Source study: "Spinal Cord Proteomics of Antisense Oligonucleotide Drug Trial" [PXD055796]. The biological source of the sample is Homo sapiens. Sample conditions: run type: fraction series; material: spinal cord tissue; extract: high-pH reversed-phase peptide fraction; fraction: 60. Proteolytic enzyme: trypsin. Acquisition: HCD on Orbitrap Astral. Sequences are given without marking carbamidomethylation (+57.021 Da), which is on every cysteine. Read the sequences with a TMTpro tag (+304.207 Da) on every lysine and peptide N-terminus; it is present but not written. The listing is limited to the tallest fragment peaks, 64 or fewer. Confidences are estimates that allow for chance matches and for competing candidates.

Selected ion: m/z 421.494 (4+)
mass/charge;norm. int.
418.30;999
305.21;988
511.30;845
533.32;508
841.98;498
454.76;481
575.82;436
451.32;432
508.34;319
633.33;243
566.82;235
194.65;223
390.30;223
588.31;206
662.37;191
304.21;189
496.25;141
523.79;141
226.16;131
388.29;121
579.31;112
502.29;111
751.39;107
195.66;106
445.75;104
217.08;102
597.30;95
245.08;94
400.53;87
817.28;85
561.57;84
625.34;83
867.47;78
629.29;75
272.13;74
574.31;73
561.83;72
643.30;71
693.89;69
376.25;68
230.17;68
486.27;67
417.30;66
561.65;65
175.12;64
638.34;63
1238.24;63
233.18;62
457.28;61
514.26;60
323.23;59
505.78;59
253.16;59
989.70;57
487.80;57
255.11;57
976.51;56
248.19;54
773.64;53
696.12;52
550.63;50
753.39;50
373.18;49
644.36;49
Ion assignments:
ion	m/z
y1	451.32
y1++	226.16
y2	508.34
y5++	454.76
y6++	511.30
y7++	575.82
y8++	633.33
b1	418.30
b2	533.32
b3	662.37
b6++	523.79
b7++	588.31
y5-H2O++	445.75
y6-H2O++	502.29
y7-H2O++	566.82
b3-H2O	644.36
b7-H2O++	579.31
a1	390.30
precursor+++	561.65
precursor++	841.98
internal DE-CO	217.08
internal DE	245.08
internal RD	272.13
internal DELR	514.26
tag ion	305.21
Call: LDELRDEGK, 99%
Monoisotopic mass: 1681.9496 Da
Cleavages seen: 7 of 8
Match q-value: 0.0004
From protein: Albumin (ALB, P02768)